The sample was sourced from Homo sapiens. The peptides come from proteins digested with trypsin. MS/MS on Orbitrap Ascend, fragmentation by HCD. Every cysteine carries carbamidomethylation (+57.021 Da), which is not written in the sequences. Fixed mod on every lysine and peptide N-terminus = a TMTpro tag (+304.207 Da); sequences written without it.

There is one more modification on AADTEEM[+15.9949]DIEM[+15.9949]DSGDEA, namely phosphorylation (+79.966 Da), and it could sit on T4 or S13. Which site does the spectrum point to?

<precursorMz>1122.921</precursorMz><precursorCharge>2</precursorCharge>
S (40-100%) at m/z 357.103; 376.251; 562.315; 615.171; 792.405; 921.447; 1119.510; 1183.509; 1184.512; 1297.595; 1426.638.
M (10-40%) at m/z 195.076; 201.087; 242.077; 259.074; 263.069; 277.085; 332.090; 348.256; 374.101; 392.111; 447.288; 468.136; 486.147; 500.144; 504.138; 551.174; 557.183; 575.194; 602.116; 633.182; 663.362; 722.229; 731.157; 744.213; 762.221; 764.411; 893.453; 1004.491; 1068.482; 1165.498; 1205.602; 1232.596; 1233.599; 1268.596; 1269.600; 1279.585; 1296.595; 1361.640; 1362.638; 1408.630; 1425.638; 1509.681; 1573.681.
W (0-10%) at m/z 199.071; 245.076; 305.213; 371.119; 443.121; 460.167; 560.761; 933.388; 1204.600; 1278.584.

Site = S13; peptide = AADTEEM[+15.9949]DIEM[+15.9949]DS[+79.9663]GDEA. Looking at b5+ at 792.405, b6+ at 921.447 and b8+ at 1183.509, the match is with S13, not with T4.

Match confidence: 0.99
Peaks accounted for: 376.251 b1+ | 447.288 b2+ | 562.315 b3+ | 663.362 b4+ | 792.405 b5+ | 921.447 b6+ | 1068.482 b7+ | 1183.509 b8+ | 1296.595 b9+ | 1425.638 b10+ | 201.087 y2-H2O+ | 460.167 y5-H3PO4+ | 575.194 y6-H3PO4+ | 722.229 y7-H3PO4+ | 1119.510 b8-CH4SO+ | 1165.498 b8-H2O+ | 1232.596 b9-CH4SO+ | 1278.584 b9-H2O+ | 1361.640 b10-CH4SO+ | 348.256 a1+ | 764.411 a5+ | 893.453 a6+ | 1268.596 a9+ | 374.101 int(EM[+15.9949]D-H2O) | 392.111 int(EM[+15.9949]D) | 305.213 intact tag | 1184.512 b8+ 13C | 1233.599 b9-CH4SO+ 13C | 1269.600 a9+ 13C | 1279.585 b9-H2O+ 13C